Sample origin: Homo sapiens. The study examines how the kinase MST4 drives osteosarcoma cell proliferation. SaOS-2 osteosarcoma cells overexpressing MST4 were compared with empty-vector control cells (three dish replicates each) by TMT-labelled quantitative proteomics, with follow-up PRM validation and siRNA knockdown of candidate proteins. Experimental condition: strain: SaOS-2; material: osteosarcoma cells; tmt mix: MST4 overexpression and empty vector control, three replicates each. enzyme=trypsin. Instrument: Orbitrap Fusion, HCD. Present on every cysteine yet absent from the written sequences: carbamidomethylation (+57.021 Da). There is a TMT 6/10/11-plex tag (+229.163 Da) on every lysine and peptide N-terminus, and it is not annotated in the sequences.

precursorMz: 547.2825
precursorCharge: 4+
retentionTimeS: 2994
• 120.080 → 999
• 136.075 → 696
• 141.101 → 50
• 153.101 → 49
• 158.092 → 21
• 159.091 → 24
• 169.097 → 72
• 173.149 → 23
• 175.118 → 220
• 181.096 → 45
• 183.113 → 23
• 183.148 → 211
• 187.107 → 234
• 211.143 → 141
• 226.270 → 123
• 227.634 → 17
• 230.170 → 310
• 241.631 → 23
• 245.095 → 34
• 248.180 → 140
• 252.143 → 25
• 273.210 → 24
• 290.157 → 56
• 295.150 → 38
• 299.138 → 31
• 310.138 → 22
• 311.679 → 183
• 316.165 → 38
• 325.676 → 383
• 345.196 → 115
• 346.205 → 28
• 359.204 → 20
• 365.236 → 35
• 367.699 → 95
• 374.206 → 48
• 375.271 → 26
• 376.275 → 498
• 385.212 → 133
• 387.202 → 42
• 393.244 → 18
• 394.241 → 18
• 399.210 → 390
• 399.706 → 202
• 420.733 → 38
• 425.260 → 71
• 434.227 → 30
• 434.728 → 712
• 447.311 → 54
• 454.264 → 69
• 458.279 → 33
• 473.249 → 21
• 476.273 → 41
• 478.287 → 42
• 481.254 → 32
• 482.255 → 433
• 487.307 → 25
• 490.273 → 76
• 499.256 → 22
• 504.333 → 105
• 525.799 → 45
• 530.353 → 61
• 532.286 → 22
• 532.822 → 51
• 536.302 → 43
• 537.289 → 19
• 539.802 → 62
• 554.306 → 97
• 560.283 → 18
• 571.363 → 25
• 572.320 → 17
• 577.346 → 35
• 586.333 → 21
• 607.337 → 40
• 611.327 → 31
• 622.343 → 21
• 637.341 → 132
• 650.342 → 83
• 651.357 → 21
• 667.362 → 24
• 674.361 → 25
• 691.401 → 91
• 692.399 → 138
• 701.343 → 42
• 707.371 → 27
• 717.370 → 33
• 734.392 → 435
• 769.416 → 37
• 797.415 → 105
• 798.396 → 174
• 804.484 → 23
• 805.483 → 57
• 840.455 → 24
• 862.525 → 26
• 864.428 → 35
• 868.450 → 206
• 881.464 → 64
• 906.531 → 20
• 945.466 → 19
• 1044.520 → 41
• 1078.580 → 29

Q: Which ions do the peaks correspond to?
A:
175.118: y1 +R
425.260: y3 +LH
554.306: y4 +E
701.343: y5 +M(ox)
798.396: y6 +P
399.706: y6++
945.466: y7 +F
345.196: b1 +D
482.255: b2 +H
241.631: b2++
290.157: b3++ +P
650.342: b4 +A
325.676: b4++
797.415: b5 +F
399.210: b5++
868.450: b6 +A
434.728: b6++
1078.580: b8 +PL
539.802: b8++
158.092: y1-NH3
295.150: y2-NH3
637.341: y5-CH4SO
367.699: y6-CH4SO++
881.464: y7-CH4SO
1044.520: y8-CH4SO
734.392: b11-H2O++
454.264: a2
769.416: a5
840.455: a6
141.101: int(PA-CO)
169.097: int(PA)
183.148: int(PL-CO)
211.143: int(PL)
245.095: int(PM(ox))
316.165: int(PAF)
374.206: int(PLY)
387.202: int(PAFA)
120.080: Imm-F
136.075: Imm-Y
230.170: whole tag

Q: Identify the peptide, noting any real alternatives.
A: {"DHPAFAPLYFPM(ox)ELHR": "very strong"}

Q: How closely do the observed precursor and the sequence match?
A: Error in ppm: +1.2 (calculated m/z 547.2818).

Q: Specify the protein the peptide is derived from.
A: Heme oxygenase 2 (HMOX2, P30519), residues 90 to 105.